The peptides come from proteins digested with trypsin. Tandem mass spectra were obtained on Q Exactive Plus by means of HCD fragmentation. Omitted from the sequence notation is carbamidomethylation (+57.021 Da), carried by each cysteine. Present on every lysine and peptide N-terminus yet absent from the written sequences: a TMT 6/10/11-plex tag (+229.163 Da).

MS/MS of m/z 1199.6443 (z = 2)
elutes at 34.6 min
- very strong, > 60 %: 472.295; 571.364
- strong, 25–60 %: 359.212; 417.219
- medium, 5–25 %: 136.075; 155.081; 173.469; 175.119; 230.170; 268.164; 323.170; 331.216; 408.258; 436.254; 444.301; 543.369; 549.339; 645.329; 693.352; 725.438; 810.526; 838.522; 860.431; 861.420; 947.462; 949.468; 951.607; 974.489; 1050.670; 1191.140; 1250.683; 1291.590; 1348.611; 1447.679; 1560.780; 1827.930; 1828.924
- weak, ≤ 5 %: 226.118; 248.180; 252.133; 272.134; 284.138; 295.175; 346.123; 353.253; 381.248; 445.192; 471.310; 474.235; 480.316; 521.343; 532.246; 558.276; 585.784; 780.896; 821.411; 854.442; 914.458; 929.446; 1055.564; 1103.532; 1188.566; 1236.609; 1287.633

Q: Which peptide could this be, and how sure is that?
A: EIVPGLIVGGMELSEIDGANR
Posterior probability: 99%

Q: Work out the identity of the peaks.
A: b3+ at 571.364 | b2+ at 472.295 | y4+ at 417.219 | b1+ at 359.212 | a2+ at 444.301 | y18+ isotope at 1828.924 | tag ion at 230.170 | a3+ at 543.369 | y13+ at 1348.611 | y14+ at 1447.679 | y18+ at 1827.930 | b6+ at 838.522 | b7+ at 951.607 | a1+ at 331.216 | internal-PGL at 268.164 | y9+ at 974.489 | internal-PG at 155.081 | b5+ at 725.438 | y1+ at 175.119 | prec-NH3++ at 1191.140 | a6+ at 810.526 | b8+ at 1050.670 | y6+ at 645.329 | y12+ at 1291.590 | internal-PGLI at 381.248 | y10+ at 1103.532 | y5+ at 532.246 | internal-SEID at 445.192 | y18++ at 914.458 | internal-PGLIV at 480.316 | y2-NH3+ at 272.134

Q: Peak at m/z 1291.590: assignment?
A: m/z 1291.590 is labelled y12+, which refers to the last 12 residues (GMELSEIDGANR), charge 1+.

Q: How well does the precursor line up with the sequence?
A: The computed m/z is 1199.6461; the error is therefore -1.5 ppm.

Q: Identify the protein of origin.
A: Thiamine thiazole synthase (CTHT_0017160, G0S2G6, Chaetomium thermophilum), residues 278 to 298.

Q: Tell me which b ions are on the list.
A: b1, b2, b3, b5, b6, b7 and b8.